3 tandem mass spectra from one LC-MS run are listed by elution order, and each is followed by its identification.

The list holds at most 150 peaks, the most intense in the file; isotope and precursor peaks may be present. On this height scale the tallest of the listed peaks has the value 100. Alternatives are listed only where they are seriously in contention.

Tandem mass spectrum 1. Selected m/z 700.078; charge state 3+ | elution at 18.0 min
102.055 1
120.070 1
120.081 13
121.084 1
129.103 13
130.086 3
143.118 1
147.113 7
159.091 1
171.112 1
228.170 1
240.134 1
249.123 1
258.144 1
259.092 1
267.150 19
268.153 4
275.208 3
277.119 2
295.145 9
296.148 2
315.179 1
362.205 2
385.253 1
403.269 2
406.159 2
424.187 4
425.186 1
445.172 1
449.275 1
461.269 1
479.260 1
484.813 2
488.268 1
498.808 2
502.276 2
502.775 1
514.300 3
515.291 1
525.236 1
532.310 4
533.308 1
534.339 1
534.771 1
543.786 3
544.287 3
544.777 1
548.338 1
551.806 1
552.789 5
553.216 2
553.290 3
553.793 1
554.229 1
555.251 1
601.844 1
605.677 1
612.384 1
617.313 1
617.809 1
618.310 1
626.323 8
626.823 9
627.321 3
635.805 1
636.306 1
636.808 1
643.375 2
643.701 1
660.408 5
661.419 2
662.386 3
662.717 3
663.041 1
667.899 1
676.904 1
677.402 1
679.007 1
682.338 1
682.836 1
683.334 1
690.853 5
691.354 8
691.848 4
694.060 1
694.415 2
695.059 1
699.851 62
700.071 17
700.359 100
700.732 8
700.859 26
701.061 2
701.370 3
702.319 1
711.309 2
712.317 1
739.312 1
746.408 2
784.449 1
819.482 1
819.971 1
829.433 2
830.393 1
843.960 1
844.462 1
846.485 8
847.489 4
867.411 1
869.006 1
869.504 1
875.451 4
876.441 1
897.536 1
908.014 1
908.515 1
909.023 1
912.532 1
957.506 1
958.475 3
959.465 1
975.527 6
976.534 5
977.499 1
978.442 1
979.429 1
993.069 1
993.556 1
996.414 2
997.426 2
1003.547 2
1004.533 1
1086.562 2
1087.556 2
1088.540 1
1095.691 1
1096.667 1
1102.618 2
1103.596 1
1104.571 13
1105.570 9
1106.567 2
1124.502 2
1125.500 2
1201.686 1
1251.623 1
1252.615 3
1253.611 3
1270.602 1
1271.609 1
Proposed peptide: IGIKEDKIVVKEGEVVSQK 0.99
Chemical formula: C93H164N24O30
Calculated mass: 2097.2045 Da
Bond coverage: 14 of 18
Order taken from the database: E5-K7, G13-V15
Assignments:
y1-H2O: 129.103
y1: 147.113
y8: 875.451
y18+++ isotope: 662.717
y1-NH3: 130.086
y18+++: 662.386
y7: 746.408
y9: 1003.547
y3: 362.205
y17+++: 643.375
b9++: 498.808
y9++: 502.276
precursor-NH3+++: 694.415
y10: 1102.618
b10: 1095.691
b15++: 819.482
y16++: 908.014
y16++ isotope: 908.515
y15++: 843.960
b12++: 676.904
b16++: 869.006
b7: 784.449
y16+++: 605.677
precursor-H2O+++: 694.060
y10++: 551.806
b16++ isotope: 869.504
y15++ isotope: 844.462
b8: 897.536
b11++: 612.384
b10++: 548.338
b12++ isotope: 677.402
b8++: 449.275
imm(E): 102.055
b2: 171.112
y16++ 2nd isotope: 909.023
y2-NH3: 258.144
y11: 1201.686
b17++: 912.532
b12-H2O++: 667.899
a2: 143.118
y4: 461.269
y9++ isotope: 502.775
y18++: 993.069
Probably mixed in: FFEEWKEQKK [z=2] - y2 275.208, b2 295.145, y3 403.269, b3 424.187, y4 532.310, y5 660.408, b5 739.312, y6 846.485, b6 867.411, y7 975.527, y8 1104.571, b8 1124.502

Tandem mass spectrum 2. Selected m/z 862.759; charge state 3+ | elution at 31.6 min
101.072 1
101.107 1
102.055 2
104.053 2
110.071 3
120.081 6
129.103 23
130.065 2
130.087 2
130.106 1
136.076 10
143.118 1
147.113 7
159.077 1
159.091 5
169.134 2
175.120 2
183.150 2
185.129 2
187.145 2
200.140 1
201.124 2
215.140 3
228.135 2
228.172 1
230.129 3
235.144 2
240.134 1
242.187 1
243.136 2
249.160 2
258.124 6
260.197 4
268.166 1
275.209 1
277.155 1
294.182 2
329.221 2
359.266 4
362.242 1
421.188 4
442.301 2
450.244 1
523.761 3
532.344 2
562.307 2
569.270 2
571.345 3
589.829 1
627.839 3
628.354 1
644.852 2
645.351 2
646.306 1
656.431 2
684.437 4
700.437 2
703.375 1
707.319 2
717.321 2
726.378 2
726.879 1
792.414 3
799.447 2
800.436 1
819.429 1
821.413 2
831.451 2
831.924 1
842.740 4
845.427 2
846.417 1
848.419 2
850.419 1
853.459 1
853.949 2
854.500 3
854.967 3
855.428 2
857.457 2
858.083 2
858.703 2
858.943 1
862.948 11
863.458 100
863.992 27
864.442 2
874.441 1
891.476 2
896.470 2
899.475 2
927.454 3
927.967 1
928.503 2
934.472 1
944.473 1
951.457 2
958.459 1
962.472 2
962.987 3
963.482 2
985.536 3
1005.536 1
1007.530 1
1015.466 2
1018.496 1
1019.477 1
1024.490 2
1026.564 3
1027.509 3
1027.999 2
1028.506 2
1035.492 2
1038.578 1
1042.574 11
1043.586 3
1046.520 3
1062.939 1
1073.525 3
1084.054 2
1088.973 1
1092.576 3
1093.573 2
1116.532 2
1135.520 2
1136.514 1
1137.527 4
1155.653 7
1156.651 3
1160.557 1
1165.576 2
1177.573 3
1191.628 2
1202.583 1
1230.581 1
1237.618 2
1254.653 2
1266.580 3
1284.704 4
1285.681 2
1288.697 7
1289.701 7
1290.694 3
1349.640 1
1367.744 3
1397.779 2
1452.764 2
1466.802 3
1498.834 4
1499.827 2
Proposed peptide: WAYLEAGSGAEYPVSNEMVGISKK 0.90
Chemical formula: C116H176N28O37S
Calculated mass: 2585.2472 Da
Bond coverage: 11 of 23
Order taken from the database: W1-A2, L4-E5, A6-E11, P13-V14, N16-V19, G20-I21
Assignments:
y1-H2O: 129.103
imm(Y): 136.076
y1: 147.113
y12: 1288.697
y12 isotope: 1289.701
b2: 258.124
imm(W): 159.091
b3: 421.188
a2: 230.129
y10: 1092.576
y12 2nd isotope: 1290.694
y1-NH3: 130.087
imm(E): 102.055
y13++: 726.378
y10 isotope: 1093.573
y12++ isotope: 645.351
y12++: 644.852
imm(M): 104.053
y19++: 962.472
int. ISK: 329.221
y5: 532.344
y1-H2O isotope: 130.106
y9: 1005.536
y2: 275.209
y3: 362.242
y20-NH3++: 1018.496
y13++ isotope: 726.879
imm(K): 101.107
y16-NH3++: 846.417

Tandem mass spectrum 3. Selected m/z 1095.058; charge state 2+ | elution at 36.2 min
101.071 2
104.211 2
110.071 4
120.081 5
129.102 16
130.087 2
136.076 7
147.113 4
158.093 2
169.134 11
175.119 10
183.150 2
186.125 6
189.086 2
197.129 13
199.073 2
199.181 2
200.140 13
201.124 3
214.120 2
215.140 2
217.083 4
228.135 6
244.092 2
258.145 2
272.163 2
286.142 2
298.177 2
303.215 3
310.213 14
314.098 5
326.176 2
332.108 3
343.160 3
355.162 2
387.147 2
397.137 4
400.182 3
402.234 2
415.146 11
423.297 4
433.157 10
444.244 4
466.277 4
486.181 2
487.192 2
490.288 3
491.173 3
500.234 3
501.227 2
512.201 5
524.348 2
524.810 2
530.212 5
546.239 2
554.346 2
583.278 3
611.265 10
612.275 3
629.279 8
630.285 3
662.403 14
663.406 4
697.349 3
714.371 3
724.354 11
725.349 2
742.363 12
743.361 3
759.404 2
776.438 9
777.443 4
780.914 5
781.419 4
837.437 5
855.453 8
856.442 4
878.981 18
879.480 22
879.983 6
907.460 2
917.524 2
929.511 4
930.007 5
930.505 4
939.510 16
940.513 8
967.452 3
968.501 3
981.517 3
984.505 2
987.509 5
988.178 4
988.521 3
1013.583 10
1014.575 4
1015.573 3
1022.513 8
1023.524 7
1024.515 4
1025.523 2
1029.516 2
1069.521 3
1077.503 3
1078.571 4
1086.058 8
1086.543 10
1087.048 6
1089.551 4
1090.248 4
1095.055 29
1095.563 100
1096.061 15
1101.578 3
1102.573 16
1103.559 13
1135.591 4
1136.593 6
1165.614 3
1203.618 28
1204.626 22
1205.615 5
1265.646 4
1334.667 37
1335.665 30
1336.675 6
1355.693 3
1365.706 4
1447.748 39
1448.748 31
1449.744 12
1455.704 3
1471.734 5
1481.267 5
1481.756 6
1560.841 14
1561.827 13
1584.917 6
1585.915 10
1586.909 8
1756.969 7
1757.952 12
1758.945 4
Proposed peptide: ESDTPVILMTYYNPVYKR 0.99
Chemical formula: C100H153N23O30S
Calculated mass: 2188.0874 Da
Bond coverage: 15 of 17
Order taken from the database: E1-S2, P14-V15
Assignments:
y11: 1447.748
y10: 1334.667
y11 isotope: 1448.748
y10 isotope: 1335.665
precursor++: 1095.055
y9: 1203.618
y9 isotope: 1204.626
y14++ isotope: 879.480
y14++: 878.981
y8: 1102.573
y7: 939.510
y5: 662.403
y12: 1560.841
int. PVI: 310.213
int. PV: 197.129
y11 2nd isotope: 1449.744
b7: 742.363
b7-H2O: 724.354
int. PV-CO: 169.134
b4-H2O: 415.146
b4: 433.157
precursor-NH3++: 1086.543
b6-H2O: 611.265
y1: 175.119
y6: 776.438
b8: 855.453
b6: 629.279
precursor-H2O++: 1086.058
y7 isotope: 940.513
y14: 1756.969
imm(Y): 136.076
y14++ 2nd isotope: 879.983
y10 2nd isotope: 1336.675
precursor-NH3++ isotope: 1087.048
y12++: 780.914
y15++ isotope: 930.007
b8-H2O: 837.437
b3-H2O: 314.098
b5-H2O: 512.201
b5: 530.212
int. PVIL: 423.297
y15++: 929.511
y6 isotope: 777.443
b2: 217.083
y12++ isotope: 781.419
y15++ 2nd isotope: 930.505
y3: 466.277
y5 isotope: 663.406
b7 isotope: 743.361
b3: 332.108
y2: 303.215
b10-H2O: 1069.521
a7: 714.371
b6 isotope: 630.285
y6-NH3: 759.404
a2: 189.086
int. TPV: 298.177
y1-NH3: 158.093
b2-H2O: 199.073

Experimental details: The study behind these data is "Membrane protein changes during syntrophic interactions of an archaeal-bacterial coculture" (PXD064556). Organisms in this study: Nitratidesulfovibrio vulgaris str. Hildenborough and Methanococcus maripaludis S2. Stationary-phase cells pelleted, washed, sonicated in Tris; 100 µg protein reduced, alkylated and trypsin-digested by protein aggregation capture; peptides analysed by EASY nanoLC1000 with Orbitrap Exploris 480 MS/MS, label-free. Experimental condition: treatment: monoculture; material: whole cells; medium: CCMA medium, anaerobic, 37 °C; time: stationary phase. Enzymatic digestion was performed using trypsin. These are HCD spectra acquired on Orbitrap Exploris 480.